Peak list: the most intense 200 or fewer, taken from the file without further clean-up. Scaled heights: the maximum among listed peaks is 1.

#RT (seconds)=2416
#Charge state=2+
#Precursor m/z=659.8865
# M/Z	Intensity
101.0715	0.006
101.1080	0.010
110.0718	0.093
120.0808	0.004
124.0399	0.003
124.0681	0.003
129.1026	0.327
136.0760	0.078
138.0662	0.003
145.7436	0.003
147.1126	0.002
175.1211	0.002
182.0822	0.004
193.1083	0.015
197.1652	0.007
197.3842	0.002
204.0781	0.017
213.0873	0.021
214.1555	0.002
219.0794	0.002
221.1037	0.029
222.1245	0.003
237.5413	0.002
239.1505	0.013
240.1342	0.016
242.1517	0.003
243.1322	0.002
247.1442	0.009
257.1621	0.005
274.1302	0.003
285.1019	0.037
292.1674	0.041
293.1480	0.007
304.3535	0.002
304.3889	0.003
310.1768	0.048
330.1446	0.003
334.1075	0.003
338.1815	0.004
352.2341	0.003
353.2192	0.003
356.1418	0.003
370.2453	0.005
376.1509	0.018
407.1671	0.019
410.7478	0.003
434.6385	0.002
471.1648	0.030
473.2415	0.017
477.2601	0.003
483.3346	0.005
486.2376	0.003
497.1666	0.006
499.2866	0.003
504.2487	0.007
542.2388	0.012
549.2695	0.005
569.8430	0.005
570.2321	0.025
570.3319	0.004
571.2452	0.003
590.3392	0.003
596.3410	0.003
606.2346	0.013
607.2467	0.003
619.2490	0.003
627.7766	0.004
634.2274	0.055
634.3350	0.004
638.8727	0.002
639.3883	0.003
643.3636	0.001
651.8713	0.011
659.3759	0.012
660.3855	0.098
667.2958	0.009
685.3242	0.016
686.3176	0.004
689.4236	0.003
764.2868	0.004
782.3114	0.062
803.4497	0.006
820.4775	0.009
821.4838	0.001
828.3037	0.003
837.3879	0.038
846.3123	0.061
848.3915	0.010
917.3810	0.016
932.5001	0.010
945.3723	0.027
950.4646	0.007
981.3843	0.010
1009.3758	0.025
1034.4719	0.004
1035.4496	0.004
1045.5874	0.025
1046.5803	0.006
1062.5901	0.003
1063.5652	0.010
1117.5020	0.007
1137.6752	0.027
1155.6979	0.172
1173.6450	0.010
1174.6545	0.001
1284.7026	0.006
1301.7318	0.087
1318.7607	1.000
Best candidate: no reliable match
A peptide near this m/z would explain some peaks: HM(ox)ADYPDYKY, 2+, precursor 659.78. Ions: y1+ 182.0822, b2+ 285.1019, y2+ 310.1768, b4+ 471.1648, y3+ 473.2415, b5+ 634.2274, y5+ 685.3242, b7+ 846.3123, b8+ 1009.3758

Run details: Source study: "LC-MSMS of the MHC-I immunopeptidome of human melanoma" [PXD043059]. The sample was sourced from Homo sapiens. Sample conditions: extract: MHC class I immunoprecipitated peptides. Peptides analyzed as is, no protease digest. Analysis was carried out on orbitrap.